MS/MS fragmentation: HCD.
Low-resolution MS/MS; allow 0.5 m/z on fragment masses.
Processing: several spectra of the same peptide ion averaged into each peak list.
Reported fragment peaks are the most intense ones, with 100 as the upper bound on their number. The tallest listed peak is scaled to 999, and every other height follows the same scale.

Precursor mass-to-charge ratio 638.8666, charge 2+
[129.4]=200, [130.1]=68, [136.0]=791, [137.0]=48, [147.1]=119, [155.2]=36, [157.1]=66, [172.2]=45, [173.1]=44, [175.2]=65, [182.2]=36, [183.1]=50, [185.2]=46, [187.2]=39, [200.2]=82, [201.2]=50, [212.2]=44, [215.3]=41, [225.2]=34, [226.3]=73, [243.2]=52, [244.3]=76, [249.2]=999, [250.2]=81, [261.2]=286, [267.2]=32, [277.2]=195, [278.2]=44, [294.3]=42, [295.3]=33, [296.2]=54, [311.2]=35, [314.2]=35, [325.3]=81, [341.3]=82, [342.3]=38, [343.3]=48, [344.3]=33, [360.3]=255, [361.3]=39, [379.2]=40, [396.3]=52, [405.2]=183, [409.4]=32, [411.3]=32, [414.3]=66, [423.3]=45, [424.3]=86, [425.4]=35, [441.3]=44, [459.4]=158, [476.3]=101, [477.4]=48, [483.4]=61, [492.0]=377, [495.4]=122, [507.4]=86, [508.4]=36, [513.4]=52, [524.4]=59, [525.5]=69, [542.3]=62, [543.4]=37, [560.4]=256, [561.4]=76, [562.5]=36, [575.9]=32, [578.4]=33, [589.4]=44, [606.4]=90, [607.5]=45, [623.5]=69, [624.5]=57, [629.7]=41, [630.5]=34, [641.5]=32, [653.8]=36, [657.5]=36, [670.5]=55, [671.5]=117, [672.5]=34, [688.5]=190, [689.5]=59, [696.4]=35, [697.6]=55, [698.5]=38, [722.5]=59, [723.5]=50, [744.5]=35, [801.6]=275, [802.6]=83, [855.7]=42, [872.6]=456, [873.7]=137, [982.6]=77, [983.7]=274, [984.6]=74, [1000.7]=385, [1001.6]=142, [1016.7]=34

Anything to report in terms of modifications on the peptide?
No modifications to list.

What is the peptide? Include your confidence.
* YIQALQTVVNK | 0.99

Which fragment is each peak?
147.1 is y1; 261.2 is y2; 360.3 is y3; 459.4 is y4; 560.4 is y5; 688.5 is y6; 801.6 is y7; 872.6 is y8; 1000.7 is y9; 277.2 is b2; 405.2 is b3; 476.3 is b4; 589.4 is b5; 1016.7 is b9; 130.1 is y1-NH3; 243.2 is y2-H2O; 343.3 is y3-NH3; 441.3 is y4-H2O; 670.5 is y6-H2O; 671.5 is y6-NH3; 982.6 is y9-H2O; 983.7 is y9-NH3; 492.0 is y9-H2O^2; 249.2 is a2; 361.3 is y3 13C; 672.5 is y6-NH3 13C; 689.5 is y6 13C; 802.6 is y7 13C; 873.7 is y8 13C; 984.6 is y9-NH3 13C; 1001.6 is y9 13C

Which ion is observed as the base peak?
m/z 249.2 is due to a2, that is, the first 2 residues (YI), charge 1+, minus CO.

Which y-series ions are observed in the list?
y1, y2, y3, y4, y5, y6, y7, y8 and y9.

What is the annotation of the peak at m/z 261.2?
For m/z 261.2, the assignment is y2: the last 2 residues (NK), charge 1+.